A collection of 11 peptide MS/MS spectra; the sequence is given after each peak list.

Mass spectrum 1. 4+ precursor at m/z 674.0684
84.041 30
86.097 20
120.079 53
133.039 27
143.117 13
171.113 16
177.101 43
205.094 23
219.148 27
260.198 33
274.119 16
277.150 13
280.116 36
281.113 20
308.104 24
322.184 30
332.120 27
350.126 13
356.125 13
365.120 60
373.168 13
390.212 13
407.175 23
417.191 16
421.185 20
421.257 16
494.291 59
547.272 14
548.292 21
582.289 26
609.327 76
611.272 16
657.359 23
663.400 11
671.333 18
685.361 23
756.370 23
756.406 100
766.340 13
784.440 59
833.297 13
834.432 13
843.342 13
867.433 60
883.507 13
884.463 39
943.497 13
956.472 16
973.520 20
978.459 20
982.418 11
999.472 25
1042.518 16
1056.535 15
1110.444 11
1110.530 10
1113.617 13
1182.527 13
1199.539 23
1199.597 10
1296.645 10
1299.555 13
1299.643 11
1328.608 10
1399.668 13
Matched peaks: y6 at 756.406, y5 at 609.327, y7-NH3 at 867.433, y4 at 494.291, F immonium at 120.079, a2 at 177.101, y7 at 884.463, y2 at 260.198, y8 at 999.472, y13^2 at 756.370, internal C(cam)FV at 407.175, b2 at 205.094, L/I immonium at 86.097, internal AHLV at 421.257, b5 at 611.272, b7-H2O at 843.342, b10 at 1182.527, y9-NH3 at 1110.530
Best match: GFC(cam)FVSYLAHLVGDQDQFDSFLK 90%
Molecular formula: C125H177N29O36S
Cleavages seen: 9 of 22
Order not fixed by the main ion series: G1-F2, C3-V5, S6-H10, L11-Q15, S20-F21, L22-K23

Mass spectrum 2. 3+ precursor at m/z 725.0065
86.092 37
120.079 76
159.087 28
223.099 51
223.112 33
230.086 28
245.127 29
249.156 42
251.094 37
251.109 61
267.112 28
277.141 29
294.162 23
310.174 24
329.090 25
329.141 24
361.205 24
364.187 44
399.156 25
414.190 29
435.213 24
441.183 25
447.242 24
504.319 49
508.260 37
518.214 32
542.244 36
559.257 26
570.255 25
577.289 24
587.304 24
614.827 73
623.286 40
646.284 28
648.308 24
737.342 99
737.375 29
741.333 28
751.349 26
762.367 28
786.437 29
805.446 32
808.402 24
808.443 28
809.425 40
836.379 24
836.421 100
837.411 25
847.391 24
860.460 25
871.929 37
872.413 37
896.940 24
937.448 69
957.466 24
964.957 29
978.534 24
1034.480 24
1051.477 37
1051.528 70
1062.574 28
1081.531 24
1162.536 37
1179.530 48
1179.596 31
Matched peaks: y6 at 836.421, y5 at 737.342, F immonium at 120.079, y7 at 937.448, b3 at 364.187, y4 at 623.286, y9-NH3 at 1162.536, y3 at 508.260, y8 at 1051.477, a2 at 223.112, y8-NH3 at 1034.480, y2 at 361.205
Best match: SYIATQGC(cam)LQNTVNDFWR 90%
Molecular formula: C95H141N27O30S
Cleavages seen: 8 of 17
Order not fixed by the main ion series: S1-I3, A4-Q10, W17-R18

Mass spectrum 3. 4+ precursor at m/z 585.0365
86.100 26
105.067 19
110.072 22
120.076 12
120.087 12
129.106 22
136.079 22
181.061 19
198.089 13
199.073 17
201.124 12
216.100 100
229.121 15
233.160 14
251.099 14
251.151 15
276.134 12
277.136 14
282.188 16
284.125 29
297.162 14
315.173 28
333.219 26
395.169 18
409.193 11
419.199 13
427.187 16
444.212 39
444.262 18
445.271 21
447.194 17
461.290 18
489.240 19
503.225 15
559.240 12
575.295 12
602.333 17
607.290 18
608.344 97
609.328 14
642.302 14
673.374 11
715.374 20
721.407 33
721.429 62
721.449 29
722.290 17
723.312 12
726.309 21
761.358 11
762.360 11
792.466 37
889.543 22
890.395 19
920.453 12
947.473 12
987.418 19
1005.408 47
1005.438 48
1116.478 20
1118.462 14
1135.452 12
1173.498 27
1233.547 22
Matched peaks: b2 at 216.100, y5 at 608.344, y6 at 721.429, b4 at 444.212, y7 at 792.466, internal PAD at 284.125, b3 at 315.173, y3 at 333.219, Y immonium at 136.079, y13-H2O^2 at 715.374, b8 at 890.395, b2-NH3 at 199.073, b4-NH3 at 427.187, b2-H2O at 198.089, y17^2 at 947.473
Best match: SQVEPADYKADEDPALFQSVK 90%
Molecular formula: C103H157N25O37
Cleavages seen: 8 of 20
Order not fixed by the main ion series: S1-Q2, P5-Y8, K9-P14, F17-Q18, S19-K21

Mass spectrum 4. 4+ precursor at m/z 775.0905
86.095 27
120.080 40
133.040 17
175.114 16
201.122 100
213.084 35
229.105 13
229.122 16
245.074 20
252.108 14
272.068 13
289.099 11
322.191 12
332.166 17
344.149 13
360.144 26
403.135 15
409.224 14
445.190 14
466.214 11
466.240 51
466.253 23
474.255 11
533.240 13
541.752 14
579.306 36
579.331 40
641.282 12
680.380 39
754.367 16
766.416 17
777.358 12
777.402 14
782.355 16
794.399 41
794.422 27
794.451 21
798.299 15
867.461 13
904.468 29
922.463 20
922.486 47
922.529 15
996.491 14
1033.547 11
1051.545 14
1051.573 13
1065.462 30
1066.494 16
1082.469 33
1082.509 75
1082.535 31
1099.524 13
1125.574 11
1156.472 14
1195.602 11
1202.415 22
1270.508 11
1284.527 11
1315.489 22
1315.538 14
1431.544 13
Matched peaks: a2 at 201.122, y9 at 1082.509, y4 at 466.240, y8 at 922.486, F immonium at 120.080, y5 at 579.331, y6 at 680.380, y8-H2O at 904.468, L/I immonium at 86.095, y7 at 794.422, b2 at 229.122, y3 at 409.224, b10 at 1156.472, y7-NH3 at 777.402, y9-NH3^2 at 533.240, b3 at 344.149, y2 at 322.191, internal C(cam)Q at 289.099, y10 at 1195.602, b11 at 1270.508
Best match: DIDEC(cam)ESGIHNC(cam)LPDFIC(cam)QNTLGSFR 99%
Molecular formula: C129H197N37O46S3
Cleavages seen: 13 of 25
Order not fixed by the main ion series: D1-I2, E4-H10, C12-F16, F25-R26

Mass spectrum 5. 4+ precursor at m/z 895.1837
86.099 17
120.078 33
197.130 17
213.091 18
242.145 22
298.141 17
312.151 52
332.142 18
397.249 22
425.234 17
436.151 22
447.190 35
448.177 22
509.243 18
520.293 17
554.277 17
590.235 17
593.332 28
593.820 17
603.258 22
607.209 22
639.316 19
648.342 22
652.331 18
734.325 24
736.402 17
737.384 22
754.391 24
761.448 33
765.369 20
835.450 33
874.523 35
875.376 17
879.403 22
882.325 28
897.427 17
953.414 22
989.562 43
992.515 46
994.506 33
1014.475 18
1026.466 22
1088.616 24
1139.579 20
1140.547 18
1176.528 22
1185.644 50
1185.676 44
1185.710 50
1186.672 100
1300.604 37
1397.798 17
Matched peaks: y11 at 1185.676, y9 at 989.562, y8 at 874.523, internal PAYD at 447.190, y7 at 761.448, F immonium at 120.078, y11^2 at 593.332, b13^2 at 734.325, y10 at 1088.616, b2 at 242.145, b8 at 879.403, b16^2 at 953.414, L/I immonium at 86.099, y13 at 1397.798
Best match: IQEGEAHNIFC(cam)PAYDC(cam)FQLVPVDIIESVVSK 90%
Molecular formula: C160H245N39O50S2
Cleavages seen: 10 of 30
Order not fixed by the main ion series: I1-Q2, E3-N8, I9-A13, Y14-C16, F17-Q18, L19-V20, I25-K31

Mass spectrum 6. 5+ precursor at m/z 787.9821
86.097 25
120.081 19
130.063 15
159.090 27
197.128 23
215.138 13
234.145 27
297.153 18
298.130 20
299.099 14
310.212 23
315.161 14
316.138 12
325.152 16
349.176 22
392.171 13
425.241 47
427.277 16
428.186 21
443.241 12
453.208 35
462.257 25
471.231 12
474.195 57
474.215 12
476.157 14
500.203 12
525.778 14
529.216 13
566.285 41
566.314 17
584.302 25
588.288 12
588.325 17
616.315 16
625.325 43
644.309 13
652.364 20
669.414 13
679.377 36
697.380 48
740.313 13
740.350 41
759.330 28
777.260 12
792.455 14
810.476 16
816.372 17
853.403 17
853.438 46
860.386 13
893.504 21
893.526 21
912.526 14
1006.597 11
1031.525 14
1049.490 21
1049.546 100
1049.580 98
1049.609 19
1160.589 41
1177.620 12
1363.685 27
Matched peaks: y9 at 1049.546, b7 at 697.380, internal PVID at 425.241, y7 at 853.438, y5 at 625.325, y6 at 740.350, b6-H2O at 566.285, y10-NH3 at 1160.589, b7-H2O at 679.377, b5-H2O at 453.208, y11 at 1363.685, W immonium at 159.090, y2 at 234.145, y4 at 462.257, L/I immonium at 86.097, b6 at 584.302, internal PVI at 310.212, internal PV at 197.128, y3 at 349.176, b9-H2O at 893.504, F immonium at 120.081, b8 at 810.476, b4-H2O at 325.152, internal NSNC(cam) at 476.157, b8-H2O at 792.455, y9-H2O at 1031.525, internal LT at 215.138, y10 at 1177.620, b10-H2O at 1006.597
Best match: EGGVQLLLTIVDTPGFGDAVDNSNC(cam)WQPVIDYIDSK 90%
Molecular formula: C174H267N43O59S
Cleavages seen: 12 of 35
Order not fixed by the main ion series: E1-L6, T9-C25, P28-V29, S35-K36

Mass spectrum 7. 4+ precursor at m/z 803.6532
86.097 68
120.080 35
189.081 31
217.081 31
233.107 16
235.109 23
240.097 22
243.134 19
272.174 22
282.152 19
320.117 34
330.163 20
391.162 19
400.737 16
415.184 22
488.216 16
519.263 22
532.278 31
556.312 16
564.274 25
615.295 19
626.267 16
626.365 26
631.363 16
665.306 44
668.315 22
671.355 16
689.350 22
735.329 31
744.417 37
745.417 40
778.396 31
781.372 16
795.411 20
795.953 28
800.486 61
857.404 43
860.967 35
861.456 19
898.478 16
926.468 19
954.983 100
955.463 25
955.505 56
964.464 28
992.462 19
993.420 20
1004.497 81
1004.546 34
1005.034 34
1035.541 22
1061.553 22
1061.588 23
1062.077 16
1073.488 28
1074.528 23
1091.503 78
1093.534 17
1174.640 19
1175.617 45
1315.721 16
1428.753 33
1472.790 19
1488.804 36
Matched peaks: y16^2 at 954.983, b10 at 1091.503, L/I immonium at 86.097, y6 at 800.486, y12 at 1488.804, y14^2 at 860.967, F immonium at 120.080, b2 at 217.081, b7 at 735.329, b10-H2O at 1073.488, internal PTVLYD at 689.350, y8-NH3 at 1061.553, b3 at 330.163, internal NFE at 391.162, y15^2 at 926.468, y20^2 at 1174.640, y7-NH3 at 898.478, y6^2 at 400.737, y4-NH3 at 556.312
Best match: SELSGNFEQVIVGMMTPTVLYDVQELRR 90%
Molecular formula: C140H227N37O45S2
Cleavages seen: 10 of 27
Order not fixed by the main ion series: S1-E2, S4-F7, Q9-V10, I11-V12, M15-T16, P17-D22, V23-R28

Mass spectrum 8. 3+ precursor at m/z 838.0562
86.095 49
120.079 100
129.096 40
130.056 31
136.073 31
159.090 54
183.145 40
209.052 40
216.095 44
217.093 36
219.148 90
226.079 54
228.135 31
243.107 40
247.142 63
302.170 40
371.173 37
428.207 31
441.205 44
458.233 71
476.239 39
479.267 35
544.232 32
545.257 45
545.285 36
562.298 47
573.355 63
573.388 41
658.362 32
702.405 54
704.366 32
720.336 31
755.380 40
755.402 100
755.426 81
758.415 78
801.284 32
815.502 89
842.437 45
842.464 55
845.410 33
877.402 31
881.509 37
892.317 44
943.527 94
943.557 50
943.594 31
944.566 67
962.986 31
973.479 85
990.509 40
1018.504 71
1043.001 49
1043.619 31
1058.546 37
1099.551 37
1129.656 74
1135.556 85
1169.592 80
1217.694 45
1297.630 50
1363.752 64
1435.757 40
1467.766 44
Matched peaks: F immonium at 120.079, y7 at 815.502, y21^2 at 1135.556, y11 at 1129.656, y13 at 1363.752, W immonium at 159.090, y6 at 702.405, b2-NH3 at 226.079, y9 at 943.557, y19^2 at 1043.001, L/I immonium at 86.095, b8 at 892.317, b2 at 243.107, internal VGA at 228.135, y18^2 at 962.986
Best match: NQGQC(cam)GSC(cam)WAFSSVGALEGQLKK 90%
Molecular formula: C106H166N32O35S2
Cleavages seen: 9 of 22
Order not fixed by the main ion series: N1-Q2, G3-Q4, G6-C8, W9-A10, F11-S12, S13-V14, G15-A16, E18-K23

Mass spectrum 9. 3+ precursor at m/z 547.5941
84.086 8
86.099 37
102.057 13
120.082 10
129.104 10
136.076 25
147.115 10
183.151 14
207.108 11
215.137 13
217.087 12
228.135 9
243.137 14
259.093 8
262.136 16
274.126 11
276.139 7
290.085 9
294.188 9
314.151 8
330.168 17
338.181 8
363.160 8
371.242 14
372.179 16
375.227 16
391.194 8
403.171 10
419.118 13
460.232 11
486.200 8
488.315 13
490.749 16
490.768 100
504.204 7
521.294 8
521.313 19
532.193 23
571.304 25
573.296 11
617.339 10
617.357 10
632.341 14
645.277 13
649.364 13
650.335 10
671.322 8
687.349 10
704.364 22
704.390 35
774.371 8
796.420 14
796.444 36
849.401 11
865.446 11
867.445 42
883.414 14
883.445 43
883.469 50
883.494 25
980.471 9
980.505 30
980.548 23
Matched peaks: y7 at 867.445, L/I immonium at 86.099, y6 at 704.390, Y immonium at 136.076, internal SEL at 330.168, y2 at 262.136, y3 at 375.227, internal EEL at 372.179, y4 at 488.315, E immonium at 102.057, b2 at 274.126, y1-H2O at 129.104, y5 at 617.357, b3 at 403.171, y6-NH3 at 687.349, y1 at 147.115
Best match: LC(cam)EELEYSELLDK 99%
Molecular formula: C71H113N15O27S
Cleavages seen: 9 of 12
Order not fixed by the main ion series: L1-C2, E4-E6

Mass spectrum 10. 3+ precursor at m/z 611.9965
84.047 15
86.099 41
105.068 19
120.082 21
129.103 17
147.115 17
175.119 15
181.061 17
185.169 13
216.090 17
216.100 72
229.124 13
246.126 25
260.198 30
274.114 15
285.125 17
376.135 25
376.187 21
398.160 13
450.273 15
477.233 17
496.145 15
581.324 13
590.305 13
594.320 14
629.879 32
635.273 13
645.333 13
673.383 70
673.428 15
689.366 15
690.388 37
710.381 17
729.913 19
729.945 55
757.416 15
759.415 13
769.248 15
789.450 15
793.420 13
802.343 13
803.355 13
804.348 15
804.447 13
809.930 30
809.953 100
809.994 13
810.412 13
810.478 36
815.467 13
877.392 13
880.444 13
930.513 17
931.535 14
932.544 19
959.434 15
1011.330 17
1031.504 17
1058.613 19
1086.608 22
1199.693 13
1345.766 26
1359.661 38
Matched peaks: y14^2 at 809.953, b2 at 216.100, y12^2 at 673.383, y13^2 at 729.945, L/I immonium at 86.099, y11^2 at 629.879, y2 at 260.198, y12 at 1345.766, b3 at 376.135, F immonium at 120.082, y1-H2O at 129.103, y1 at 147.115, y7 at 789.450
Best match: SQC(cam)LSTLVRPVFGELK 90%
Molecular formula: C81H136N22O24S
Cleavages seen: 7 of 15
Order not fixed by the main ion series: S1-Q2, T6-R9, P10-E14

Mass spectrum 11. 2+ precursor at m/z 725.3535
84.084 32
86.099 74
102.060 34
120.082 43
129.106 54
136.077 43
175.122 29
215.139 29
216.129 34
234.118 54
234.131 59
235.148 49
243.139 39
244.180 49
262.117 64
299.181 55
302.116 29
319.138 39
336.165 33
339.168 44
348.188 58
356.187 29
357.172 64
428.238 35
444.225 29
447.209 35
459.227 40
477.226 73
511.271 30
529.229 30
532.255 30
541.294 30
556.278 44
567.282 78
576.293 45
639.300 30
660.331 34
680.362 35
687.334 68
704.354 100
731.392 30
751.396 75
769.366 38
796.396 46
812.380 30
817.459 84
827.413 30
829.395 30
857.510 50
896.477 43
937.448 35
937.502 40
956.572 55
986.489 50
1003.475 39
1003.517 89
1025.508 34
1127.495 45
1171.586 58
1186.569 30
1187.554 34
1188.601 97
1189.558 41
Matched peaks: y6 at 704.354, y10 at 1188.601, y8 at 1003.517, y4 at 477.226, y6-NH3 at 687.334, internal QVE at 357.172, b2 at 262.117, y3 at 348.188, y8-NH3 at 986.489, y5 at 576.293, F immonium at 120.082, b3 at 319.138, b3-NH3 at 302.116
Best match: NFGQWLQVENSK 99%
Molecular formula: C65H96N18O20
Cleavages seen: 7 of 11
Order not fixed by the main ion series: N1-F2, W5-L6, N10-K12

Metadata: Biological source: Homo sapiens. Protein digestion was performed with trypsin. MS instrument: TripleTOF 5600.